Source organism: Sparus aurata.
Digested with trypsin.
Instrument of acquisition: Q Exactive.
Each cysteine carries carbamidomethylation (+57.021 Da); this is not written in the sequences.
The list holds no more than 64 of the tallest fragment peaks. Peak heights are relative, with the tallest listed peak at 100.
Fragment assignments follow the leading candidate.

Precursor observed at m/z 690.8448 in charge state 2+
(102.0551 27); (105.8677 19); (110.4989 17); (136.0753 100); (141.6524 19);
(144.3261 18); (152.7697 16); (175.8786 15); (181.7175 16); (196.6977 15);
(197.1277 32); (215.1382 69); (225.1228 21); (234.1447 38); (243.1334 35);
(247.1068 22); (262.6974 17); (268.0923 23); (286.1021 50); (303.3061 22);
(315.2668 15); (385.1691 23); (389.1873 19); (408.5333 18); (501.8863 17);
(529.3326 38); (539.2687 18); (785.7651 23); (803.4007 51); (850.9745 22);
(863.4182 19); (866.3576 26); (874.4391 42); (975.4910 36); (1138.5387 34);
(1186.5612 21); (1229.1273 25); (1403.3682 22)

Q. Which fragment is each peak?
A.
234.14	y2 +SK
529.33	y5 +PVV
803.40	y7 +CN
874.44	y8 +A
975.49	y9 +T
1138.54	y10 +Y
243.13	b2 +EL
225.12	b2-H2O
102.06	a1
215.14	a2
197.13	internal PV
136.08	immonium Y

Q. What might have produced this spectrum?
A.
#1 ELYTACNPVVSK (99%)

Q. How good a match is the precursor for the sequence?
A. The error is -0.3 ppm, given a calculated m/z of 690.8450.

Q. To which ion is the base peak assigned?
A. Identity of m/z 136.0753: immonium Y - the immonium ion of tyrosine.

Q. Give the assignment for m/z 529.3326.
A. At m/z 529.3326 the ion is y5, which denotes the last 5 residues (PVVSK), charge 1+.

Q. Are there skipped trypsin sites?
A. None were missed.